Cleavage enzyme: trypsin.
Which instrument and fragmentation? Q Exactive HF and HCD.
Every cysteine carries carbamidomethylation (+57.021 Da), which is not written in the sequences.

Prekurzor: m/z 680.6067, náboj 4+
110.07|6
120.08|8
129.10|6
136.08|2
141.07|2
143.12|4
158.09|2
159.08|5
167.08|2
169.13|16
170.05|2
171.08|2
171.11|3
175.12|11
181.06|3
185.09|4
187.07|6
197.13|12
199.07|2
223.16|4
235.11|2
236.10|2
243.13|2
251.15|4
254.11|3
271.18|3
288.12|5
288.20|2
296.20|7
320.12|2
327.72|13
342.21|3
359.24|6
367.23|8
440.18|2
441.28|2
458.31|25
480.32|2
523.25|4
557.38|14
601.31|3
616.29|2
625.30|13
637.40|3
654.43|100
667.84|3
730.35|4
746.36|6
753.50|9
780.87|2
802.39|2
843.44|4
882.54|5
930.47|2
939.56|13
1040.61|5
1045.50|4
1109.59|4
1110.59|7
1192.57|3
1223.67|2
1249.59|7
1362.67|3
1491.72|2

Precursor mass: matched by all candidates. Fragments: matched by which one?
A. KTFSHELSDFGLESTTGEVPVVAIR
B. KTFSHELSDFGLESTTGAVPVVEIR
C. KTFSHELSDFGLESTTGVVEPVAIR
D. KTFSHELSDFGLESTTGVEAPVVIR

Candidate A. b and y ions with a match: 23 for A, 17 for B, 19 for C and 19 for D.

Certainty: firm, 99%
Marked peaks: 110.07 is imm(H); 120.08 is imm(F); 141.07 is int. TG-H2O; 143.12 is int. GL-CO; 158.09 is y1-NH3; 159.08 is int. TG; 169.13 is int. VP-CO; 171.11 is int. GL; 175.12 is y1; 187.07 is int. GE; 197.13 is int. VP; 235.11 is int. FS; 243.13 is int. EL; 271.18 is y2-NH3; 288.12 is int. TGE; 288.20 is y2; 296.20 is int. VPV; 320.12 is int. DFG; 327.72 is y6^2; 342.21 is y3-NH3; 359.24 is y3; 367.23 is int. PVVA; 441.28 is y4-NH3; 458.31 is y4; 480.32 is int. PVVAI; 523.25 is b9^2; 557.38 is y5; 601.31 is b5; 616.29 is b11-H2O^2; 625.30 is b11^2; 637.40 is y6-NH3; 654.43 is y6; 730.35 is b6; 746.36 is b13^2; 753.50 is y7; 780.87 is b14-H2O^2; 843.44 is b7; 882.54 is y8; 930.47 is b8; 939.56 is y9; 1040.61 is y10; 1045.50 is b9; 1192.57 is b10; 1249.59 is b11; 1362.67 is b12; 1491.72 is b13